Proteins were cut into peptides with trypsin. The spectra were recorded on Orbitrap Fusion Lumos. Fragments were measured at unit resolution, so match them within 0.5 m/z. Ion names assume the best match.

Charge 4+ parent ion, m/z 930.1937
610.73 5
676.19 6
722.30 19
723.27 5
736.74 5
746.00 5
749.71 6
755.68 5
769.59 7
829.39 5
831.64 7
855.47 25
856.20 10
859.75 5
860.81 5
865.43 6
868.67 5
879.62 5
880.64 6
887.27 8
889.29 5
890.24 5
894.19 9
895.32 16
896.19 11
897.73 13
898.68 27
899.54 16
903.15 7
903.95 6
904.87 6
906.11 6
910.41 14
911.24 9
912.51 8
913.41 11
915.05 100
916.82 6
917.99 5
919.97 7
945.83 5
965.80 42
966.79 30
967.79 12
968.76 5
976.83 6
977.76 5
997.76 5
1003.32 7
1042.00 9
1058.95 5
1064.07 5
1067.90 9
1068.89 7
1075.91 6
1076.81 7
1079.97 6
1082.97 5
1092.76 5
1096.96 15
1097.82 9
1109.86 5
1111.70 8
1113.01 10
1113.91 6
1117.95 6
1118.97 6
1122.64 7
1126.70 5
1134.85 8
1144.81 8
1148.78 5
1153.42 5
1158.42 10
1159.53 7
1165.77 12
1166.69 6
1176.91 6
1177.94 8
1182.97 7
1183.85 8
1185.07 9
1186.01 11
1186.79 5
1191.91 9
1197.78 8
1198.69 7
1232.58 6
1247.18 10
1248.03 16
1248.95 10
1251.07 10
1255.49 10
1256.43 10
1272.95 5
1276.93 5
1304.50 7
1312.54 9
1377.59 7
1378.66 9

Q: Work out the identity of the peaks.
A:
y7	755.68
y8	868.67
y9	965.80
y10	1113.01
y16++	915.05
y21++	1185.07
b9	897.73
b17++	895.32
b20++	1067.90
b23++	1247.18
y9 iso1	966.79
y10 iso1	1113.91

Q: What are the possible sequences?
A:
* KPEEIGAGDQGHMFGYATDETEELM(ox)PLSHVLATK (confidence 0.90)
* KPEEIGAGDQGHM(ox)FGYATDETEELMPLSHVLATK (confidence 0.10)
The site of the modification is ambiguous.

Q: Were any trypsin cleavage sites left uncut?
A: None.

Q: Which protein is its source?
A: S-adenosylmethionine synthase (SELMODRAFT_139062, D8QRE3), residues 114 to 147 (shared; other genes: 2).

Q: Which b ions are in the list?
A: b9, b17, b20 and b23.